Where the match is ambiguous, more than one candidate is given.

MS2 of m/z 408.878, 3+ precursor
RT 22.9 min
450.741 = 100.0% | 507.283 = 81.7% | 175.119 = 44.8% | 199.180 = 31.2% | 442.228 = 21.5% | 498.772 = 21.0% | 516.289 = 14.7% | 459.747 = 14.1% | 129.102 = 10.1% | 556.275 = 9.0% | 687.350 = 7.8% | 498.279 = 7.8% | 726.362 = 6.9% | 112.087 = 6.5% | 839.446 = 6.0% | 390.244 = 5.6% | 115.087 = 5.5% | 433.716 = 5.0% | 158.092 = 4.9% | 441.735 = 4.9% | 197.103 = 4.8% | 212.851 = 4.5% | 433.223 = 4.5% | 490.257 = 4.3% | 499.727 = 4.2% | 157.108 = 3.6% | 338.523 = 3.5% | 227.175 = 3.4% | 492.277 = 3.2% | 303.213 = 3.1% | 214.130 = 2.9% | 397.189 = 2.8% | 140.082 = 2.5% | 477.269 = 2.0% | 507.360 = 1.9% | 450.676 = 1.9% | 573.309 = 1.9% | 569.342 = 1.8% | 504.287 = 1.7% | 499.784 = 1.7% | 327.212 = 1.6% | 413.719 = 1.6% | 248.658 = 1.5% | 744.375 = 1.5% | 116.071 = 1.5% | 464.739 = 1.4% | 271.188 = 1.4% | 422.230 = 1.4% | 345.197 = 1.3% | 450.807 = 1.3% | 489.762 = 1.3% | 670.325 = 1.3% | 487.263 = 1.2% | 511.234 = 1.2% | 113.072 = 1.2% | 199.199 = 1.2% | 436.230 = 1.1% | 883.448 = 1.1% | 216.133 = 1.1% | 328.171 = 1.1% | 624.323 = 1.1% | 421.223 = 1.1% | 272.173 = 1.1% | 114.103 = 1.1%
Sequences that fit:
* LLGRNS[Phospho]NSKR (prob. 99%)
Modifications: phosphorylation on S6
Molecular formula: C46H86N19O18P
Calculated monoisotopic mass: 1223.6136 Da
Matched intensity: 64%
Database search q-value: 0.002
From protein: Cold shock domain-containing protein E1 (CSDE1, O75534)
Position in protein: 509-518
Taxon: Homo sapiens
Precursor neutral mass: 1223.612 Da
Order not shown by the fragments: G3-S6
Ion assignments: y1 175.119, y2 303.213, y3 390.244, y4 504.287, y8^2 499.727, y9^2 556.275, b2 227.175, y1-H2O 157.108, y1-NH3 158.092, y4-NH3 487.263, y5-H3PO4 573.309, y6-H3PO4 687.350, y7-H3PO4^2 422.230, y8-H3PO4^2 450.741, y9-H3PO4^2 507.283, a2 199.180, internal-GR 214.130, internal-SK 216.133, internal-LGR 327.212, internal-GRN 328.171, R-NH3 immonium 112.087

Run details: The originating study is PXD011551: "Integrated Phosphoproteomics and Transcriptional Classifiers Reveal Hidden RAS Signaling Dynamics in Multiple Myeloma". The material is from Homo sapiens. Experimental condition: health: multiple myeloma; strain: AMO-1; extract: phosphopeptide enrichment (Fe3+-IMAC). Enzyme used for proteolysis: trypsin. The instrument was Q Exactive Plus, and the fragmentation method was HCD.